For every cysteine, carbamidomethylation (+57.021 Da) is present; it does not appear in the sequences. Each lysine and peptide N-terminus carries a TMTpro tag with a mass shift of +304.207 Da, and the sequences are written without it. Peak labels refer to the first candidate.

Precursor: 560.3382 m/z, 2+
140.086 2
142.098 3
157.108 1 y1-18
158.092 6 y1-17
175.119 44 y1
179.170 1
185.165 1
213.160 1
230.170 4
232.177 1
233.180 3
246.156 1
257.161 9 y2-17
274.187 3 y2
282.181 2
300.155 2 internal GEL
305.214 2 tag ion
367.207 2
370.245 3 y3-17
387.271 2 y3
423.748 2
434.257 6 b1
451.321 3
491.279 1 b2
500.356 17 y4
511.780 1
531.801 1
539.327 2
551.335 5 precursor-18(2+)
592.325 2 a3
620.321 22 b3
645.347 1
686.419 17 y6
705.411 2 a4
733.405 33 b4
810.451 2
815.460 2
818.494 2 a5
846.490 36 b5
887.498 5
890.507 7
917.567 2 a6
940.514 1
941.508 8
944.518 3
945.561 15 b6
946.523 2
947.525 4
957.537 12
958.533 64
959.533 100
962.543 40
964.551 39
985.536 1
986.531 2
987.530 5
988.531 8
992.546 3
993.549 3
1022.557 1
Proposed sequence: EGELLVR
Assignment confidence: 99%
Mods: only the fixed ones
Elemental formula: C43[13C]7H87N11[15N]2O15
Calculated mass: 1118.6620 Da
Bonds covered: 6 of 6
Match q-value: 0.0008
Residues whose order the peaks leave open: none

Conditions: organism=Mus musculus. Proximity biotinylation with an Arl13b-TurboID knock-in mouse was used to map the proteome of primary cilia in brain and compare it with kidney cilia. Streptavidin-enriched biotinylated proteins from TurboID and control tissues were quantified by multiplexed TMTpro proteomics after high-pH fractionation. Sample details: extract: streptavidin-enriched biotinylated proteins; fraction: fraction 2. The enzyme used for digestion was trypsin. Fragmentation type: HCD.